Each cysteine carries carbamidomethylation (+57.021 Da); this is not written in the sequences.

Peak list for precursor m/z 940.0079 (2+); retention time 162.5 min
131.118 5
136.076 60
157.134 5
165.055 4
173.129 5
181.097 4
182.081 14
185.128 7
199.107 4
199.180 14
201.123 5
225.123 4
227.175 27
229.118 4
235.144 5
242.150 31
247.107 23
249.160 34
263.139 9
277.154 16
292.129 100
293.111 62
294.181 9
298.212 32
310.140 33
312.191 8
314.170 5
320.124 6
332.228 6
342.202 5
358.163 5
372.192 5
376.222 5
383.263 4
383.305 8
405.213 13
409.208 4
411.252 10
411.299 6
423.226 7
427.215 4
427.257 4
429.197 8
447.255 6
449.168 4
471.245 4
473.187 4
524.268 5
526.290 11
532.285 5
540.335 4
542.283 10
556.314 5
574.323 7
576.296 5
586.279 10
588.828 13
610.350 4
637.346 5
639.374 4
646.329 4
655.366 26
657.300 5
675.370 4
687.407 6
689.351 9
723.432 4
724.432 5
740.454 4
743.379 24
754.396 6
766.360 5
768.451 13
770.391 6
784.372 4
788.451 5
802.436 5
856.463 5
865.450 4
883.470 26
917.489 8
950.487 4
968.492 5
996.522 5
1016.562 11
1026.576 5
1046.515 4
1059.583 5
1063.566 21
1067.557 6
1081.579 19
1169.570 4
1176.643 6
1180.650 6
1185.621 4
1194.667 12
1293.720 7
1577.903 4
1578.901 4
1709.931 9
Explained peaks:
mz,ion
182.081,y1
310.140,y2
423.226,y3
586.279,y4
996.522,y8
227.175,b2
298.212,b3
411.299,b4
540.335,b5
655.366,b6
768.451,b7
883.470,b8
1081.579,b10
1194.667,b11
1293.720,b12
292.129,y2-H2O
293.111,y2-NH3
405.213,y3-H2O
637.346,b6-H2O
865.450,b8-H2O
1063.566,b10-H2O
1176.643,b11-H2O
199.180,a2
740.454,a7
294.181,internal PTL-H2O
312.191,internal PTL
314.170,internal AIE
358.163,internal IED
376.222,internal LVY
427.257,internal LAIE
429.197,internal AIED
471.245,internal IEDI
473.187,internal EDID
574.323,internal PTLVY
687.407,internal PTLVYI
136.076,imm Y
Best hit: LLAIEDIDPTLVYIQY [0.99]
Chemical formula: C89H139N17O27 | Calculated mass: 1878.0026 Da | Backbone bonds with an ion: 13 of 15 | From protein: Cleavage stimulation factor subunit 3 (Cstf3, Q99LI7) | Residues: 366-381 | Species: Mus musculus | Observed mass: 1878.001 Da | Specificity: one end was not made by the enzyme | Residues the ladder does not order: P9-T10

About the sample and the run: Organism(s): Mus musculus. Experimental condition: strain: Pkd1 flox/flox; Pax8rtTA; TetOCre; material: primary kidney cell culture; extract: anti-Anks3 immunoprecipitate, 75 kDa gel band. Proteolytic enzyme: trypsin. Acquired on Q Exactive Plus.